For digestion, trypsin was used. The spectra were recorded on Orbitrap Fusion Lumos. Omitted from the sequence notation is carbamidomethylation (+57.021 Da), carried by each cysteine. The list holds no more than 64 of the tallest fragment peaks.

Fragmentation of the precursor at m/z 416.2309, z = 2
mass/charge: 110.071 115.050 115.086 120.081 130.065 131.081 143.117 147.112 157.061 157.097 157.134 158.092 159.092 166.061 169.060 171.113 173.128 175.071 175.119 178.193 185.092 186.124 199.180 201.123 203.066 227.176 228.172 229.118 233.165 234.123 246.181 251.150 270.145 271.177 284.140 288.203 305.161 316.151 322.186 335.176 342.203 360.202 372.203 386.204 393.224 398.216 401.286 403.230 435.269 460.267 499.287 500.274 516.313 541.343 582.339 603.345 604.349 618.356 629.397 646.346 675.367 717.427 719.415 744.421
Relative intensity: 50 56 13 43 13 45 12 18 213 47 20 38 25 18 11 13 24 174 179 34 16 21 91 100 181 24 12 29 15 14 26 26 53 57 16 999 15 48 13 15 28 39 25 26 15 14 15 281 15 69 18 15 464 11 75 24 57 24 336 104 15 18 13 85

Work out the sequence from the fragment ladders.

Taking the precursor at m/z 416.2309 with its charge of 2+, we get a neutral mass of 830.447 Da.

From the C-terminus, the y series, with water plus one proton (19.018) as its origin:
y1 175.119: +156.101 = R
y2 288.203: +113.084 = L/I
y3 403.230: +115.027 = D
y4 516.313: +113.083 = L/I
y5 629.397: +113.084 = L/I
y6 744.421: +115.024 = D
MH+ minus the last y ion: 87.03 = S

b series, read from the N-terminus, beginning at a proton (1.007):
b2 203.066: +202.059 = a gap that may be A + M, or D + S (this step gives no order)
b3 316.151: +113.085 = L/I

With a calculated mass of 830.450 Da, SDILDLR is the matched peptide. Note that the steps do not separate L from I.

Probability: 0.95
Lower-ranked matches: SDIIDLR, 0.05
Matched peaks, taking the likeliest candidate: y1-NH3 (158.092), a2 (175.071), y1 (175.119), internal-IL-CO (199.180), internal-DI-CO (201.123), b2 (203.066), internal-IL (227.176), internal-DI (229.118), y2-NH3 (271.177), y2 (288.203), b3 (316.151), internal-DIL (342.203), y3-NH3 (386.204), y3 (403.230), y4-NH3 (499.287), y4 (516.313), y5 (629.397), y6 (744.421)